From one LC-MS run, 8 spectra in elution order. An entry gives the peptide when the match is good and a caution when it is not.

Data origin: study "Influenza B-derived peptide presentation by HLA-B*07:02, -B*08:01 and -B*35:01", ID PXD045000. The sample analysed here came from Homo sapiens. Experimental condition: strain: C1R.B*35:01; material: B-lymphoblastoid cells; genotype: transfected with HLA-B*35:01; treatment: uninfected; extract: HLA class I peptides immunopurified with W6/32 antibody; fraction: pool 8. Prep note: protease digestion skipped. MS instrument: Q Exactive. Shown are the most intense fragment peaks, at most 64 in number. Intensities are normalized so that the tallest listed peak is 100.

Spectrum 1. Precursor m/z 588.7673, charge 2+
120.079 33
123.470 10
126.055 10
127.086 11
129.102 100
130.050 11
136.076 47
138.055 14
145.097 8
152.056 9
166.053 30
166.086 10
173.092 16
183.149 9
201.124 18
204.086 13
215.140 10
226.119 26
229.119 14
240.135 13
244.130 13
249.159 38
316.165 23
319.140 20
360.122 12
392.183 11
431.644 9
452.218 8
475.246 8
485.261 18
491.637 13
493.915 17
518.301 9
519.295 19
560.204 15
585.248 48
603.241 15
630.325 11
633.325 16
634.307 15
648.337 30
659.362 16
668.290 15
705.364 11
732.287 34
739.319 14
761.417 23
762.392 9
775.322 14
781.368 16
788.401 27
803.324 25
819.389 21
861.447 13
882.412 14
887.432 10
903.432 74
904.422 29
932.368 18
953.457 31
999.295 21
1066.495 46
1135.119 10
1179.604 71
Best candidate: KFEEFQTTM(ox) (0.40)
Identified fragments: imm F (120.079); y1 (166.053)

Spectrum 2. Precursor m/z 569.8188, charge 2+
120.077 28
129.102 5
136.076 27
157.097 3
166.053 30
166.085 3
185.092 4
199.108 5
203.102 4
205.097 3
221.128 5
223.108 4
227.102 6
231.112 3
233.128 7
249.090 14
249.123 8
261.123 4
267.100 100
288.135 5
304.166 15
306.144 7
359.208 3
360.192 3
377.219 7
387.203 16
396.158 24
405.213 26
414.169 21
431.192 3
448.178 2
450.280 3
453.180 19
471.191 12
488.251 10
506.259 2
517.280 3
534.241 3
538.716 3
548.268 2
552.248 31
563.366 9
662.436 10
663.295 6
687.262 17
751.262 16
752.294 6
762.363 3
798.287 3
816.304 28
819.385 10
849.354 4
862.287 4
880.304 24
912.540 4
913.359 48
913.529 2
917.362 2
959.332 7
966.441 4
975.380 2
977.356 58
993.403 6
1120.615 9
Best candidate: EPSYVIRKF (0.90)
Share of listed intensity explained: 9% | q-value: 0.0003 | Organism: Homo sapiens
Identified fragments: imm Y (136.076); y1 (166.085); a2 (199.108); b2 (227.102); y3 (450.280); y4 (563.366); y5 (662.436); y7 (912.540)

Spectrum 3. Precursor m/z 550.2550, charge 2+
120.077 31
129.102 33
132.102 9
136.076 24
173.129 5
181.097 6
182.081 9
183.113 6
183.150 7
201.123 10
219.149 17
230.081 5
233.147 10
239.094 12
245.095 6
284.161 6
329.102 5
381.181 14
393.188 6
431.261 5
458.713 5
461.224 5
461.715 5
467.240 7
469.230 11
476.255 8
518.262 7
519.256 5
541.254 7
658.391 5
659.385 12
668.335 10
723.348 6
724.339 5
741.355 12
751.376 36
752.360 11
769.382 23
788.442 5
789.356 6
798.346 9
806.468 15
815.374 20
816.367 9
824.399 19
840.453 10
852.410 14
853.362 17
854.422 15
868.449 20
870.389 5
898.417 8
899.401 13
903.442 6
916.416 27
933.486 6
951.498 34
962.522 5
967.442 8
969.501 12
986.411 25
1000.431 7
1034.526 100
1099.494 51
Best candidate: VFDDLESKM(ox) (0.75); ISVNM(ox)YEDI (0.10)
Identified fragments for the leading candidate: a2 (219.149); y3 (381.181); parent-18^2 (541.254); y7 (853.362); y8 (1000.431); parent (1099.494)

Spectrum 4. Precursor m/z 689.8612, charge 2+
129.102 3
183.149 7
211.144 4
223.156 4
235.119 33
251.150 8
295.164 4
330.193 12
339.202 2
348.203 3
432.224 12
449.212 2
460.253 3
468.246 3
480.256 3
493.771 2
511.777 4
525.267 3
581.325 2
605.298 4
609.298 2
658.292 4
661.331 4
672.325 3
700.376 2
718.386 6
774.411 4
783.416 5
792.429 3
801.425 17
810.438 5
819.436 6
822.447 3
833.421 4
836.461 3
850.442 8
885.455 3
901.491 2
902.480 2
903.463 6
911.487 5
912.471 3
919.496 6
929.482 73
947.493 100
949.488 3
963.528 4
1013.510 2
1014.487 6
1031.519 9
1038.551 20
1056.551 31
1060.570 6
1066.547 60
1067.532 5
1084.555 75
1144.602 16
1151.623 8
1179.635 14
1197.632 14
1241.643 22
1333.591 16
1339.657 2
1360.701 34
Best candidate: HPIQELTQHIY (0.99)
Share of listed intensity explained: 78% | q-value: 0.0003 | Organism: Homo sapiens
Identified fragments: int(PI-28) (183.149); int(PI) (211.144); int(HI-28) (223.156); b2 (235.119); int(HI) (251.150); y2 (295.164); b3-18 (330.193); int(PIQ) (339.202); b3 (348.203); y3 (432.224); int(PIQE) (468.246); int(LTQH) (480.256); int(PIQEL) (581.325); b5 (605.298); y5 (661.331); b6-18 (700.376); b6 (718.386); y6 (774.411); b7-18 (801.425); b7 (819.436); y7-18 (885.455); y7 (903.463); a8 (919.496); b8-18 (929.482); b8 (947.493); y8-18 (1013.510); y8-17 (1014.487); y8 (1031.519); a9 (1056.551); b9-18 (1066.547); b9-17 (1067.532); b9 (1084.555); y9 (1144.602); b10-18 (1179.635); b10 (1197.632); y10 (1241.643)

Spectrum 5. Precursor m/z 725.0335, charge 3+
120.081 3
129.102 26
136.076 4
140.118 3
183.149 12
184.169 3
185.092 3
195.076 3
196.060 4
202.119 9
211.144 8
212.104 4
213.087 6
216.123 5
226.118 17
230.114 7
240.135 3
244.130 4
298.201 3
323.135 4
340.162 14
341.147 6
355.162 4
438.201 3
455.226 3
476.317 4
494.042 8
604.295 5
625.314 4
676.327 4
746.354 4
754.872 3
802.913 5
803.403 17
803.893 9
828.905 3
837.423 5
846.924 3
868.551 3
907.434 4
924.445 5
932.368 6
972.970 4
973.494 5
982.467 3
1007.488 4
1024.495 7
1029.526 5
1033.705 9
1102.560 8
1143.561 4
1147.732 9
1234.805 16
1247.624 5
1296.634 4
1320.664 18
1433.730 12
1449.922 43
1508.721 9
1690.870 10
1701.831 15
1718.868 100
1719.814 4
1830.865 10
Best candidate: LPPDGRISHEFALNGNPQNP (0.90)
Share of listed intensity explained: 49% | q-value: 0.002 | Organism: Homo sapiens
Identified fragments: imm F (120.081); a2 (183.149); b2 (211.144); y2-18 (212.104); y2-17 (213.087); int(PQ) (226.118); y2 (230.114); y3-18 (340.162); y3-17 (341.147); y4-17 (438.201); y4 (455.226); b11^2 (625.314); b15^2 (802.913); y9-17 (907.434); y9 (924.445); y18-18^2 (972.970); b19^2 (1029.526); b10 (1102.560); b12 (1320.664); b13 (1433.730); a16 (1690.870); b16-17 (1701.831); b16 (1718.868)

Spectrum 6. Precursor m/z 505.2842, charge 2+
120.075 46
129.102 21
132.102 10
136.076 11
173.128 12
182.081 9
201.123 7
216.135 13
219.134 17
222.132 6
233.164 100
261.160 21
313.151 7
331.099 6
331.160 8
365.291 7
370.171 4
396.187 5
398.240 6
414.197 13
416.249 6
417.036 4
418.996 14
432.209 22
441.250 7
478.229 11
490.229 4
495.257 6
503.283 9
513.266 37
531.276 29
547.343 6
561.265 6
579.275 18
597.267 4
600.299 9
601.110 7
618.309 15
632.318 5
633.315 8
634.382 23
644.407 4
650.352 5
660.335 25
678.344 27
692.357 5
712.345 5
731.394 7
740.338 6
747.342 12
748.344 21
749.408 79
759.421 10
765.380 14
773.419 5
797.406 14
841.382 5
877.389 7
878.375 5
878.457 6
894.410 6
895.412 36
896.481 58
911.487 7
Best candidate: IFDSKTVSI (0.99)
Share of listed intensity explained: 42% | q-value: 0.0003 | Organism: Homo sapiens
Identified fragments: y1 (132.102); y2-18 (201.123); y2 (219.134); a2 (233.164); b2 (261.160); int(DSK-18) (313.151); int(DSK) (331.160); int(SKTV) (416.249); int(DSKT) (432.209); int(FDSK) (478.229); y5 (547.343); y6 (634.382); b6 (692.357); y7-18 (731.394); y7 (749.408); b7-18 (773.419); b8 (878.457); y8 (896.481)

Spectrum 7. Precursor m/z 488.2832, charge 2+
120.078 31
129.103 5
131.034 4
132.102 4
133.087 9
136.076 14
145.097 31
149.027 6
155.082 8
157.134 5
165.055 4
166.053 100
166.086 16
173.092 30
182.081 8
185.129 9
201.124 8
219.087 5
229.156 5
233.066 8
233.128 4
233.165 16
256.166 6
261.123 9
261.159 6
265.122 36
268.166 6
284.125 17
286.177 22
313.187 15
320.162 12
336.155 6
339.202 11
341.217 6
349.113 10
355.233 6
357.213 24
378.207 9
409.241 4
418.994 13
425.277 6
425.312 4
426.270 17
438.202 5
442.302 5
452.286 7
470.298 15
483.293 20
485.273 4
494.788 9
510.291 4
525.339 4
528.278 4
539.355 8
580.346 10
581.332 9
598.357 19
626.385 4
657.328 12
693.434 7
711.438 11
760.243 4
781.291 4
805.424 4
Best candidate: TALALQLVM(ox) (0.99)
Share of listed intensity explained: 59% | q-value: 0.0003 | Organism: Homo sapiens
Identified fragments: a2 (145.097); b2-18 (155.082); int(AL-28) (157.134); y1 (166.053); b2 (173.092); int(AL) (185.129); y2-64 (201.124); int(ALA) (256.166); y2 (265.122); b3-18 (268.166); b3 (286.177); int(ALQ) (313.187); b4-18 (339.202); int(QLV) (341.217); int(LQL) (355.233); b4 (357.213); y3 (378.207); int(LALQ) (426.270); a5 (442.302); b5-18 (452.286); b5 (470.298); b6-18 (580.346); b6-17 (581.332); b6 (598.357); y6-64 (626.385); b7-18 (693.434); b7 (711.438)

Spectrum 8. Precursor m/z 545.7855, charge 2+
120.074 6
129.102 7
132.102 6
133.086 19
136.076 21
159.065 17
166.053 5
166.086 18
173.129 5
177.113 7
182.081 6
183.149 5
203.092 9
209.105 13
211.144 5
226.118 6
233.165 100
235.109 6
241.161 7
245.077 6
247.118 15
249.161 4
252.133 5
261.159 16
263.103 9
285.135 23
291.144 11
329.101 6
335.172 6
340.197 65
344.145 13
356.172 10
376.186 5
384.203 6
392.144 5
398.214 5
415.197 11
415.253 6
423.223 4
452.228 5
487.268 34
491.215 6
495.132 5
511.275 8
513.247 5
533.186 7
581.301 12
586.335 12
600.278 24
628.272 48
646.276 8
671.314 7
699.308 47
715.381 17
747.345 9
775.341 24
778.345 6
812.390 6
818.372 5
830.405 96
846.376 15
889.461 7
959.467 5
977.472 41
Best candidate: LFDEVFHAL (0.99)
Share of listed intensity explained: 53% | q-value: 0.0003 | Organism: Homo sapiens
Identified fragments: y1 (132.102); int(HA) (209.105); a2 (233.165); int(FD-28) (235.109); int(DE) (245.077); b2 (261.159); int(FD) (263.103); int(FH) (285.135); y3 (340.197); int(DEV) (344.145); int(FHA) (356.172); b3 (376.186); int(VFH) (384.203); int(FDE) (392.144); y4 (487.268); int(FDEV) (491.215); int(EVFH) (513.247); y5 (586.335); y6 (715.381); y7-18 (812.390); y7 (830.405); b8 (959.467); y8 (977.472)